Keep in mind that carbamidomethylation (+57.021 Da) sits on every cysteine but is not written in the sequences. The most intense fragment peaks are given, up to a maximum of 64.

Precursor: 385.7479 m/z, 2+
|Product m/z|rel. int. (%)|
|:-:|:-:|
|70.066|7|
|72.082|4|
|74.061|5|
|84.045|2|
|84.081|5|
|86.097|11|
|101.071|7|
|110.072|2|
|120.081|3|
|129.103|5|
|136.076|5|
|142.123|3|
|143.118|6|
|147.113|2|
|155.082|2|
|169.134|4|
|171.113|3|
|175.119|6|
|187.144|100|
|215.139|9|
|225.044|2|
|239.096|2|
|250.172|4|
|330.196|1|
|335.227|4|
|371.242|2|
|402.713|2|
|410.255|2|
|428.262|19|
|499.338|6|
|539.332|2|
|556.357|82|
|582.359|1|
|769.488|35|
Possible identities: {"TIGPVRK": 0.95}
PTMs: none
Molecular formula: C34H63N11O9
Theoretical neutral mass: 769.4810 Da
Share of listed intensity explained: 73%
Cleavages seen: 4 of 6
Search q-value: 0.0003
Organism: Verticillium dahliae
Neutral mass: 769.481 Da
Residues whose order the peaks leave open: P4-R6
Peaks accounted for:
| m/z | ion |
|---|---|
| 70.066 | P immonium |
| 72.082 | V immonium |
| 74.061 | a1 |
| 84.081 | K-NH3 immonium |
| 86.097 | L/I immonium |
| 129.103 | y1-H2O |
| 143.118 | internal IG-CO |
| 147.113 | y1 |
| 155.082 | internal GP |
| 171.113 | internal IG |
| 187.144 | a2 |
| 215.139 | b2 |
| 250.172 | y4 2+ |
| 335.227 | y6 2+ |
| 410.255 | internal GPVR |
| 499.338 | y4 |
| 539.332 | y5-NH3 |
| 556.357 | y5 |

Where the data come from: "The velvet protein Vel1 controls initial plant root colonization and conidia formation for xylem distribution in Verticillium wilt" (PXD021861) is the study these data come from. Source organism: Verticillium dahliae JR2. The sample: strain: JR2; material: mycelium; medium: potato dextrose medium; time: 72 h growth; extract: GFP-Trap affinity pull-down. Digestion: trypsin. Tandem mass spectra were obtained on Q Exactive HF. These are deconvoluted peaks, so an ion of higher charge, the precursor included, can appear at its 1+ m/z.